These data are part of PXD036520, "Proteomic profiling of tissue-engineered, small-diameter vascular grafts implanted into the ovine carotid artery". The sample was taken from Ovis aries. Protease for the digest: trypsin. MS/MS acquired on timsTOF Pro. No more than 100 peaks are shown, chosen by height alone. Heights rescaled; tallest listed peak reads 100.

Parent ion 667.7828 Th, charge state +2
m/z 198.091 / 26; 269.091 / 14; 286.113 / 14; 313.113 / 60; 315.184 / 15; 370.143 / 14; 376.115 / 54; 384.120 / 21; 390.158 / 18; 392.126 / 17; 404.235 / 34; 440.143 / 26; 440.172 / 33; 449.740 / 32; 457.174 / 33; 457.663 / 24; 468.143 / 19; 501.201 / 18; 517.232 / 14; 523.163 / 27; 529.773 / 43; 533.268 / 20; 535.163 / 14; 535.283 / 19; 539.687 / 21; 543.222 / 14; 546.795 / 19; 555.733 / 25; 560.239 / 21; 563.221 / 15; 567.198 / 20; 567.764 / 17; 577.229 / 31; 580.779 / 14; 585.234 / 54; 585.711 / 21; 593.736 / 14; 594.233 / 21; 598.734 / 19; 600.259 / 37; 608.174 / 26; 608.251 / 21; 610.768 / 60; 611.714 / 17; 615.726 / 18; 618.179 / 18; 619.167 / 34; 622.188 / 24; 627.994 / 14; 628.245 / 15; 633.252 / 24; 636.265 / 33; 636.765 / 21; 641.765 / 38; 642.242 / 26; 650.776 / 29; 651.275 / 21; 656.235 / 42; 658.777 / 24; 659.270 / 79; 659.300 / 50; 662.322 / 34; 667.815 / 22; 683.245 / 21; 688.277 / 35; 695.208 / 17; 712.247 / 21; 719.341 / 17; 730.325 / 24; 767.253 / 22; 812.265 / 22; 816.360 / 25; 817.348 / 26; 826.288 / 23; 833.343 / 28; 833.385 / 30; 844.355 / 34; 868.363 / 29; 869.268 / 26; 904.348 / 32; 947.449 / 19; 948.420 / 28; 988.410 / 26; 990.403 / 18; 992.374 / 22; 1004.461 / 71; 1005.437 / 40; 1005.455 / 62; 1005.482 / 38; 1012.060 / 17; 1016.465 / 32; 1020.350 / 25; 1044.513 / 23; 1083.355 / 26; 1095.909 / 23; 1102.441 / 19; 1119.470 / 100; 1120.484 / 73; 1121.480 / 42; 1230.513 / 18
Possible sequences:
1. NTDGNNGEEWAK - 0.99
Modified residues: none; Molecular formula: C54H79N17O23; Calculated monoisotopic mass: 1333.5535 Da; Precursor error: -1.8 ppm; Intensity explained: 26%; Bond coverage: 8 of 11; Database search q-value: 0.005; Precursor neutral mass: 1333.551 Da; Specificity: one end was not made by the enzyme; Residues whose order the peaks leave open: G4-N5, W10-K12
Fragment matches:
1119.470 → y10
659.270 → parent-NH3^2+
1004.461 → y9
1005.455 → y9 13C
313.113 → b3-H2O
610.768 → y11^2+
656.235 → b7-NH3
662.322 → y5
404.235 → y3
833.385 → y7
198.091 → b2-H2O
816.360 → y7-NH3
658.777 → parent-H2O^2+
560.239 → y10^2+
533.268 → y4
1102.441 → y10-NH3
719.341 → y6
370.143 → b4-H2O